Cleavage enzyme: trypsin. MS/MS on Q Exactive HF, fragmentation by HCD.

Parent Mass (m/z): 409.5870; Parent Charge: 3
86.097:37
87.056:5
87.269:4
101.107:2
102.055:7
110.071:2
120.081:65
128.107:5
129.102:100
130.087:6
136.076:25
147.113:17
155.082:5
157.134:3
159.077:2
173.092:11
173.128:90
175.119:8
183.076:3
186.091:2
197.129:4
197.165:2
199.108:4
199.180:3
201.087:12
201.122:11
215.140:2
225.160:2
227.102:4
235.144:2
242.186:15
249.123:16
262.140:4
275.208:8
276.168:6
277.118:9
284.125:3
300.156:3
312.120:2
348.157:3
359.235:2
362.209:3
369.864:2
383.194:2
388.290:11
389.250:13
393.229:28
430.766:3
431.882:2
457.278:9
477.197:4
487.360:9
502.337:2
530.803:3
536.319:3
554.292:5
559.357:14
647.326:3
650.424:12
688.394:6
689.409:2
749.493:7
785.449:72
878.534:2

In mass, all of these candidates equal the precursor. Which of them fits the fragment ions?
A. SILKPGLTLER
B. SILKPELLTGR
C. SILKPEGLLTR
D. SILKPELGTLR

Answer: C, SILKPEGLLTR. The counts of b and y ions that match are 6 for A, 7 for B, 10 for C and 8 for D.

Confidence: high, 99%
Fragment matches:
mz,ion
173.128,a2
785.449,y7
86.097,L/I immonium
393.229,y7 2+
242.186,internal LK
559.357,y5
389.250,y3
201.122,b2
457.278,y8 2+
175.119,y1
102.055,E immonium
688.394,y6
276.168,y2
199.108,internal PE-CO
197.129,internal LT-H2O
227.102,internal PE
300.156,internal EGL
284.125,internal PEG
502.337,y4
101.107,K immonium
215.140,internal LT
Likely co-fragmented peptide: FEAEVYVLKK, charge 3, m/z 409.23; its peaks: y1 147.113, y2 275.208, b2 277.118, b3 348.157, y3 388.290, b4 477.197, y4 487.360, y5 650.424, y6 749.493, y7 878.534